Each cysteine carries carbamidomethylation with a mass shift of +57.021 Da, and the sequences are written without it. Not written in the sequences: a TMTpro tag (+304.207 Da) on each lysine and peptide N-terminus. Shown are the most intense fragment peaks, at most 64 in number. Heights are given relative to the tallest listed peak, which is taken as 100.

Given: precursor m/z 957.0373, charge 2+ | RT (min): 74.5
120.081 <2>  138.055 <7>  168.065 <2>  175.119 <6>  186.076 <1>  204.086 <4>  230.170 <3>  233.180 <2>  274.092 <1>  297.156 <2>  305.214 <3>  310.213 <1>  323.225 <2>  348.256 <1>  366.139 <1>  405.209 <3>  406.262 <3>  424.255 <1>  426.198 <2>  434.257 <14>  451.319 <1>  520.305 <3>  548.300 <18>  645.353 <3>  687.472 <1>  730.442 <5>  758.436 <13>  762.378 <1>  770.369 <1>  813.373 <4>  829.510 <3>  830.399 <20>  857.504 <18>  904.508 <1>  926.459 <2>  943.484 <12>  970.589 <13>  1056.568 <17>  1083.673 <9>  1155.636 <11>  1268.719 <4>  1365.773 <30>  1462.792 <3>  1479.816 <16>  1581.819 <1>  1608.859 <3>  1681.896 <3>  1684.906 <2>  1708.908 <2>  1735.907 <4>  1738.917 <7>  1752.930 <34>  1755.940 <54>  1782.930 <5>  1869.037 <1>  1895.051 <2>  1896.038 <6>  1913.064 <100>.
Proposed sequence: ENPLVILPAQETER - 0.99
Molecular formula: C78[13C]7H142N20[15N]2O27; Theoretical neutral mass: 1912.0590 Da; Matched intensity: 68%; Bonds covered: 9 of 13; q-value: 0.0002; Protein: Chaperone Ric-8A (Ric8a, Q80ZG1); Observed mass: 1912.060 Da; Order taken from the database: P8-E11, T12-E13
Annotation: 1913.064 p, 1365.773 y12, 830.399 y7, 548.300 b2, 857.504 b5, 1056.568 y9, 1479.816 y13, 434.257 b1, 758.436 b4, 970.589 b6, 943.484 y8, 1155.636 y10, 1083.673 b7, 175.119 y1, 730.442 a4, 1268.719 y11, 813.373 y7-NH3, 520.305 a2, 305.214 intact tag, 406.262 a1, 405.209 y3, 645.353 b3, 829.510 a5, 1462.792 y13-NH3, 926.459 y8-NH3, 297.156 internal-PAQ, 426.198 internal-PAQE, 424.255 internal-NPLV, 310.213 internal-PLV

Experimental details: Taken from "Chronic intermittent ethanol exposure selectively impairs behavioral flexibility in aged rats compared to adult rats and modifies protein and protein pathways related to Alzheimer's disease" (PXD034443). Species sampled: Rattus norvegicus. The sample: material: hippocampus; time: aged (70 weeks old at start); tmt mix: ethanol gavage and water gavage rats; fraction: 22. enzyme=trypsin. The instrument was Q Exactive HF.